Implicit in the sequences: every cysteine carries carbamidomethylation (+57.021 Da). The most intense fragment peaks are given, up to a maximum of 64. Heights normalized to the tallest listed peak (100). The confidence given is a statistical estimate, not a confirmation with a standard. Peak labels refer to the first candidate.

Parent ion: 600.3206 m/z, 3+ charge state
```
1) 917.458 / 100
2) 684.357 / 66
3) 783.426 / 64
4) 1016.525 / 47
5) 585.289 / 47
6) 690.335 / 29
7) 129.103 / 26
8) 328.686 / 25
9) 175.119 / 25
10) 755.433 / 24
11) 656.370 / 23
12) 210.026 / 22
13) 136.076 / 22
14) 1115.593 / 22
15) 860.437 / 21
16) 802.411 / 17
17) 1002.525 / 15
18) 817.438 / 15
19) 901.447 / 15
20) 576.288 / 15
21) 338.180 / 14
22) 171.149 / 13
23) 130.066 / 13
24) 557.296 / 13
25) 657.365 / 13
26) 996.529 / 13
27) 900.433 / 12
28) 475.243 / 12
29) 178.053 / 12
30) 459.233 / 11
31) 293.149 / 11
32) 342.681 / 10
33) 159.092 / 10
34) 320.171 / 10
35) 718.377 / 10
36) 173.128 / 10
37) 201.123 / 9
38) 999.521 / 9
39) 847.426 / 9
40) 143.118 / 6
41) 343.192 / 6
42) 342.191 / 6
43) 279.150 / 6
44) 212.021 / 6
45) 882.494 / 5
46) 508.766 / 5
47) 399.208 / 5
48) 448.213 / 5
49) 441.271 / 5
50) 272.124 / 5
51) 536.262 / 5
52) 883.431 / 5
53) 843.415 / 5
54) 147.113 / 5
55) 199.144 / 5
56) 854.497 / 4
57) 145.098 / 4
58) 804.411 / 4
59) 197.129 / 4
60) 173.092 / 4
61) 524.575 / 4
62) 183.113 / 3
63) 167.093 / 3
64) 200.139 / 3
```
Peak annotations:
m/z 175.119: y1
m/z 338.180: y2
m/z 475.243: y3
m/z 576.288: y4
m/z 690.335: y5
m/z 860.437: y7
m/z 917.458: y8
m/z 459.233: y8++
m/z 1016.525: y9
m/z 508.766: y9++
m/z 1115.593: y10
m/z 399.208: b3
m/z 585.289: b4
m/z 293.149: b4++
m/z 684.357: b5
m/z 342.681: b5++
m/z 783.426: b6
m/z 882.494: b7
m/z 996.529: b9
m/z 320.171: y2-H2O
m/z 843.415: y7-NH3
m/z 900.433: y8-NH3
m/z 804.411: b14-NH3++
m/z 557.296: a4
m/z 755.433: a6
m/z 854.497: a7
m/z 171.149: internal VV-CO
m/z 199.144: internal VV
m/z 136.076: immonium Y
m/z 159.092: immonium W
First choice: QRNWVVVGGLNTHYR (prob. 0.95)
Elemental formula: C80H123N27O21
Calculated mass: 1797.9387 Da
Error: +0.7 ppm
Intensity explained: 66%
Bond coverage: 12 of 14
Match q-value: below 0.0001
Protein match: Large ribosomal subunit protein uL24m (MRPL24, Q96A35)
Protein's organism: Homo sapiens

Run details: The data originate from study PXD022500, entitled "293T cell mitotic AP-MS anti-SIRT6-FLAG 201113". Derived from Homo sapiens. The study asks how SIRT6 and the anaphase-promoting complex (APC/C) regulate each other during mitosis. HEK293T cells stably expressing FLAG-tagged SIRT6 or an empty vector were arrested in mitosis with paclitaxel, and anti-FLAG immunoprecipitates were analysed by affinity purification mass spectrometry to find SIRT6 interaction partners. Sample details: strain: HEK293T; material: cells; treatment: paclitaxel (mitotic arrest); time: mitosis; medium: DMEM with 10% fetal bovine serum; extract: anti-FLAG immunoprecipitation, in-gel digest. Enzymatic digestion was performed using trypsin. These are HCD spectra acquired on Q Exactive HF.